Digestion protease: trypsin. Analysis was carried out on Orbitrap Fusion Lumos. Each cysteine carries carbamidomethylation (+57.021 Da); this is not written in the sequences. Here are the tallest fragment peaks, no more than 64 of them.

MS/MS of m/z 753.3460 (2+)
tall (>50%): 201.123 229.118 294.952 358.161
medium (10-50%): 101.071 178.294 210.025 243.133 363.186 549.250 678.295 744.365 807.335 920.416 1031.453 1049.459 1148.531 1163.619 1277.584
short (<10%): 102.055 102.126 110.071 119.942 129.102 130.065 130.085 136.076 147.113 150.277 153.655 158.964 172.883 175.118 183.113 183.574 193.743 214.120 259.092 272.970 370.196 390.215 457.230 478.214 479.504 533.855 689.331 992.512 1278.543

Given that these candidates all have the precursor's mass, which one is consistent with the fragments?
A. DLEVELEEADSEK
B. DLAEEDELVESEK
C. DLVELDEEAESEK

A, sequence DLEVELEEADSEK. Matching the b and y ions to the spectrum gives 13 for A, 4 for B and 6 for C.

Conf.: confident
Matched peaks:
* 102.055 = Imm-E
* 129.102 = y1-H2O
* 130.085 = y1-NH3
* 147.113 = y1
* 201.123 = a2
* 229.118 = b2
* 243.133 = internal-LE
* 259.092 = internal-EE
* 358.161 = b3
* 363.186 = y3
* 457.230 = b4
* 478.214 = y4
* 549.250 = y5
* 678.295 = y6
* 807.335 = y7
* 920.416 = y8
* 1031.453 = y9-H2O
* 1049.459 = y9
* 1148.531 = y10
* 1277.584 = y11